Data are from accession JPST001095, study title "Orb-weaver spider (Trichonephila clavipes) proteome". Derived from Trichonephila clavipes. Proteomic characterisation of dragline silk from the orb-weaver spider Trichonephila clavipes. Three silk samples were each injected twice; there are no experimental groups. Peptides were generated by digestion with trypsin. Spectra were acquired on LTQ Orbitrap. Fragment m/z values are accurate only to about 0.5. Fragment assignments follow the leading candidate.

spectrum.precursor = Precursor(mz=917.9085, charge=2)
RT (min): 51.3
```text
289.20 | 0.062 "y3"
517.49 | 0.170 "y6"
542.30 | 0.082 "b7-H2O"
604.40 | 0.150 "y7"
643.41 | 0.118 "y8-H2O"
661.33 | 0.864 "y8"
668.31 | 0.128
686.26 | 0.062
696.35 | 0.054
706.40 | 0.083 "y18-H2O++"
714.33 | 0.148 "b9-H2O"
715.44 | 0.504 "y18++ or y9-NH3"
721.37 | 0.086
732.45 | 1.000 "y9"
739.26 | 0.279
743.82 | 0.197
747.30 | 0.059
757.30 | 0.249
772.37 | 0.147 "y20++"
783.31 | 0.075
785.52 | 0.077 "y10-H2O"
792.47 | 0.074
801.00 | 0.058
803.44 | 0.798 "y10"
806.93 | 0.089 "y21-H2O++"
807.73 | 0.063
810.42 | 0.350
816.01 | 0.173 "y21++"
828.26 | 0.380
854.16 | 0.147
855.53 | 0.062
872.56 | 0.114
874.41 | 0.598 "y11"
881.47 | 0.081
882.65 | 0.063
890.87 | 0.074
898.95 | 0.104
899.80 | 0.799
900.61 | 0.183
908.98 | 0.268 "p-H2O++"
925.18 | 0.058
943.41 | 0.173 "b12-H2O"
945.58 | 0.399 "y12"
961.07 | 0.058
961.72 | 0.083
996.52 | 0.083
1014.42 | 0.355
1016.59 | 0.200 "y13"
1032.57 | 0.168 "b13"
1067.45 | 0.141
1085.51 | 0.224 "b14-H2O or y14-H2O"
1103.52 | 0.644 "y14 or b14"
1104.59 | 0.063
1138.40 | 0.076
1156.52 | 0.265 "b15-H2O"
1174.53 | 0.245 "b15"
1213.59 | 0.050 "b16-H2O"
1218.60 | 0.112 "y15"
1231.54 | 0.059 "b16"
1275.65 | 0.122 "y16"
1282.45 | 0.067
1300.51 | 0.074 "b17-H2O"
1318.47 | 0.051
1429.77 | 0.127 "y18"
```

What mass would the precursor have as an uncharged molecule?
Neutral mass = 2 × (m/z − 1.00728) = 1833.802 Da.

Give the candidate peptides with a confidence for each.
FGSGGPGGDSAAAAAGSGGNGGR
Confidence: firm
Could also be: none